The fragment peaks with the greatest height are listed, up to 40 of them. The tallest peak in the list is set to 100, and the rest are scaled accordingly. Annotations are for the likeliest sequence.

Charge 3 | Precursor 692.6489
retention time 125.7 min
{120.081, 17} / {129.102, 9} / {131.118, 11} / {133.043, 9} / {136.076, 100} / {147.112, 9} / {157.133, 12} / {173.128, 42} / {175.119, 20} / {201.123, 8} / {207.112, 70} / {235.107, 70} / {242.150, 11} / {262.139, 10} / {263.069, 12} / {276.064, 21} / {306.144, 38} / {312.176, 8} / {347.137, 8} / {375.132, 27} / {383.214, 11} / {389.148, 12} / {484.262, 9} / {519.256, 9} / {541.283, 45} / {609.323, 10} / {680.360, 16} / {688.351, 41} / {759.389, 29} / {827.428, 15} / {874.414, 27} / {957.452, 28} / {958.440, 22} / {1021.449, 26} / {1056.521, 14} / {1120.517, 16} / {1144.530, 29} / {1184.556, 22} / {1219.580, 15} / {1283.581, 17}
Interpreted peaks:
175.12	y1
312.18	y2
383.21	y3
484.26	y4
541.28	y5
688.35	y6
759.39	y7
874.41	y8
1021.45	y9
1120.52	y10
1283.58	y11
235.11	b2
306.14	b3
262.14	y5-H2O^2
957.45	y9-CH4SO
1056.52	y10-CH4SO
1219.58	y11-CH4SO
207.11	a2
263.07	int(M[+15.9949]D)
276.06	int(C[+57.0215]D)
375.13	int(C[+57.0215]DV)
389.15	int(LC[+57.0215]D)
120.08	imm. F
133.04	imm. C(cam)
136.08	imm. Y
Ranking: {"YAALC[+57.0215]DVYVM[+15.9949]DAFGTAHR": "99%"}
Molecular formula: C91H134N24O28S2
Monoisotopic mass: 2074.9241 Da
Error: +0.4 ppm
Cleavages seen: 13 of 17
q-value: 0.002

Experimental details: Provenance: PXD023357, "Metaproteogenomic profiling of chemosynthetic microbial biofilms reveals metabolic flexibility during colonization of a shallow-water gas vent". Metaproteogenomic study of filamentous chemosynthetic microbial biofilms at a shallow-water CO2/H2S gas vent, comparing a young biofilm (grown 4 days on glass slides) with an established filament community on rocks. One sample of each stage was analysed by label-free metaproteomics, with metagenomes used for protein identification. Protease for the digest: trypsin.